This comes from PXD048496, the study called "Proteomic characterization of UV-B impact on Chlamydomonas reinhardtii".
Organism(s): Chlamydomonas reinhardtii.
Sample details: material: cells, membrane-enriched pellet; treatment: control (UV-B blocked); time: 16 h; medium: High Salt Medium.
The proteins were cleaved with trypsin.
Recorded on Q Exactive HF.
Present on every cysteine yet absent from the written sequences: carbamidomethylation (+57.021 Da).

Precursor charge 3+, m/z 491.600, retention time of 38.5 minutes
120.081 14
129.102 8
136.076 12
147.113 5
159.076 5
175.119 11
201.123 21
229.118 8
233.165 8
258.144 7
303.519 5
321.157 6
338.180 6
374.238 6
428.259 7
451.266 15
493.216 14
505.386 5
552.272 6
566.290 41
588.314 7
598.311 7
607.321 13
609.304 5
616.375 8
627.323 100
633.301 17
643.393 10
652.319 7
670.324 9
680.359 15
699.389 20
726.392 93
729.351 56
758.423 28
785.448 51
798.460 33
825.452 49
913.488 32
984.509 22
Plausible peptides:
1. LFDLADVANRNPK (0.99)
Monoisotopic mass: 1471.7783 Da | Cleavages seen: 5 of 12 | Protein match: Uncharacterized protein (CHLRE_02g102450v5, A0A2K3E2F3) | Location: 149-161 | Species: Chlamydomonas reinhardtii | Neutral mass: 1471.778 Da
Assignments: 120.08 imm. F; 129.10 y1-H2O; 147.11 y1; 233.17 a2; 598.31 y11-NH3 2+; 680.36 y12 2+; 699.39 y6; 798.46 y7; 913.49 y8